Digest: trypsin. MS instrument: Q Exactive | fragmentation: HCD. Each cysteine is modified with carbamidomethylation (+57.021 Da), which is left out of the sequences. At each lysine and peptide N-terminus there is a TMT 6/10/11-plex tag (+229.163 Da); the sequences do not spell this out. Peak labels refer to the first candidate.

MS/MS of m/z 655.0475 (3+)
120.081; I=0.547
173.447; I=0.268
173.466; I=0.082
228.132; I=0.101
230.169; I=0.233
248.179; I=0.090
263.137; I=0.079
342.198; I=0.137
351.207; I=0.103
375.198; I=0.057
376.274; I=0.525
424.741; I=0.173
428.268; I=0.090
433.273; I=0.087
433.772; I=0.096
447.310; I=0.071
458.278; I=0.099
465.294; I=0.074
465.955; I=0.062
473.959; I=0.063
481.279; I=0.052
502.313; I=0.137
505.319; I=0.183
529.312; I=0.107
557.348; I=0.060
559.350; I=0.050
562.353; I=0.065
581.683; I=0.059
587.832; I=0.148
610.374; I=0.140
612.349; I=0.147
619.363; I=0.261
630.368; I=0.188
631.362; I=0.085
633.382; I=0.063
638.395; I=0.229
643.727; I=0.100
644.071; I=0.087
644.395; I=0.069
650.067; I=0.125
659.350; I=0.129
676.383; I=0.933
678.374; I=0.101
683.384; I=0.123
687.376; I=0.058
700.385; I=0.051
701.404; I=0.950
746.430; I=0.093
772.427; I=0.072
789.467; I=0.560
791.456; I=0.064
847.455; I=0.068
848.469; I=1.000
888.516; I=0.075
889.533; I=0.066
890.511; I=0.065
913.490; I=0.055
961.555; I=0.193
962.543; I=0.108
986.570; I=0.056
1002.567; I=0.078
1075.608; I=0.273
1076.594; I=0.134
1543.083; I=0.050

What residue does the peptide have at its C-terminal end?
Lysine (K)

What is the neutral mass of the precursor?
The neutral mass is 1962.121 Da, from (m/z − 1.00728) × 3.

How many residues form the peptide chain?
Residues: 14.

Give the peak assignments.
376.27: y1 | 505.32: y2 | 619.36: y3 | 676.38: y4 | 789.47: y5 | 1002.57: y7 | 458.28: b2 | 529.31: b3 | 630.37: b4 | 701.40: b5 | 848.47: b6 | 961.56: b7 | 1075.61: b8 | 659.35: y4-NH3 | 772.43: y5-NH3 | 612.35: b4-H2O | 683.38: b5-H2O | 120.08: F immonium | 230.17: whole tag

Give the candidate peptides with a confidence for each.
DLATAFLNVLGNEK
Match probability: 99%

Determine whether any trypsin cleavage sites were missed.
Count: 0.

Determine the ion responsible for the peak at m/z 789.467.
The ion y5 accounts for m/z 789.467: the last 5 residues (LGNEK), charge 1+.

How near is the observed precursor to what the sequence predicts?
The computed m/z is 655.0470; the error is therefore +0.8 ppm.

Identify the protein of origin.
Chloroplast stem-loop binding protein of 41 kDa b, chloroplastic (CSP41B, Q9SA52), residues 252 to 265; number of other genes with the same peptide: 1.